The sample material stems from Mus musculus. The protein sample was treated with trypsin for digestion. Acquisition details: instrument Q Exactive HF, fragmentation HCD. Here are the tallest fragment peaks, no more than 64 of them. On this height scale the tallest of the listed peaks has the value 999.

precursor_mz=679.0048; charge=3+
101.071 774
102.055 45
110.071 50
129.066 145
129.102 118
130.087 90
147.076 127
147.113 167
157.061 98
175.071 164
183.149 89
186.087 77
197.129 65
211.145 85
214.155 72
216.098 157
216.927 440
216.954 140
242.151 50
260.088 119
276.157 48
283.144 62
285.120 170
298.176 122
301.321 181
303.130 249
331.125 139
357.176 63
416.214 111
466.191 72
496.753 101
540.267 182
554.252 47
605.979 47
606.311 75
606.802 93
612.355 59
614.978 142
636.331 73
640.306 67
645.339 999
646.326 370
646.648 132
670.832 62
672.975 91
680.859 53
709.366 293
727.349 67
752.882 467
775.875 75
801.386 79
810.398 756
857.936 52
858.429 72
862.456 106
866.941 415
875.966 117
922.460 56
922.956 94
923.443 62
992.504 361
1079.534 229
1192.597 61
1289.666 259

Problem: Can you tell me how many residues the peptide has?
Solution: 20 residues long.

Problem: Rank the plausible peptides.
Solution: SSQLDSGAPLSPSSRSTTEK [almost certain]

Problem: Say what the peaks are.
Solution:
imm Q	101.07
imm E	102.06
int GA	129.07
y1-H2O	129.10
y1-NH3	130.09
a2	147.08
y1	147.11
b2-H2O	157.06
b2	175.07
int PL-CO	183.15
int PL	211.15
int QL-CO	214.16
int SQ	216.10
int QL	242.15
int DSG	260.09
y2	276.16
y5²⁺	283.14
b3-H2O	285.12
int PLS	298.18
b3	303.13
int DSGA	331.13
int QLD	357.18
b4	416.21
y9²⁺	496.75
y10²⁺	540.27
y12-H2O²⁺	636.33
y12²⁺	645.34
y13²⁺	680.86
y14²⁺	709.37
b15-NH3²⁺	727.35
y15²⁺	752.88
y16-H2O²⁺	801.39
y16²⁺	810.40
y17-H2O²⁺	857.94
y17-NH3²⁺	858.43
y17²⁺	866.94
y18-NH3²⁺	922.46
y18-NH3²⁺ M+1	922.96
y9	992.50
y10	1079.53
y12	1289.67

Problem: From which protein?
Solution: ubiquitinyl hydrolase 1 (Usp31, E9Q6Y8), residues 1305 to 1324.

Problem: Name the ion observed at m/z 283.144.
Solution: Ion y5²⁺ is the peak at m/z 283.144: the last 5 residues (STTEK), charge 2+.